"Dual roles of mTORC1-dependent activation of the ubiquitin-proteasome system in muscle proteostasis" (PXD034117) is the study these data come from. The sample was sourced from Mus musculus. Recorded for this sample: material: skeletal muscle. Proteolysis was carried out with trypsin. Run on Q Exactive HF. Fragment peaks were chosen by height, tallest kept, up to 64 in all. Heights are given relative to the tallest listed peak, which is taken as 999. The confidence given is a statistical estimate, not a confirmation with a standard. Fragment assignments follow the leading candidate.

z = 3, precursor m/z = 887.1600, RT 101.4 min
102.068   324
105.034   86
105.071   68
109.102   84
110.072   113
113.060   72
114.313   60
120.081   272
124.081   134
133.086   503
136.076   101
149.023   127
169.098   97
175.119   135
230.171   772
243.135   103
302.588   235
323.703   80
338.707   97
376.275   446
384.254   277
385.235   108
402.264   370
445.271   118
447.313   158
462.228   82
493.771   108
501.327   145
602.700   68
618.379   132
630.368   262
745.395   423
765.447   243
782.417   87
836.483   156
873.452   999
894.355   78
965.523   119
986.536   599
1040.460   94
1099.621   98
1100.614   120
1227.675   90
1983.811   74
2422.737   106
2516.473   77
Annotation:
- 873.452: b6
- 230.171: whole tag
- 986.536: b7
- 376.275: y1
- 745.395: b5
- 120.081: F immonium
- 630.368: b4
- 765.447: y5
- 447.313: y2
- 836.483: y6
- 501.327: b3
- 618.379: y4
- 965.523: y7
- 243.135: internal LE
- 1099.621: b8
- 169.098: internal PA
- 1227.675: b9
Best candidate: (+229.16)-GTLEDQIIQANPALEAFGNAK(+229.16) as its M+1 isotope, 85%
Molecular formula: C112[13C]8H194N28[15N]2O37
Calculated monoisotopic mass: 2657.4430 Da
Explained intensity: 56%
Bond coverage: 13 of 20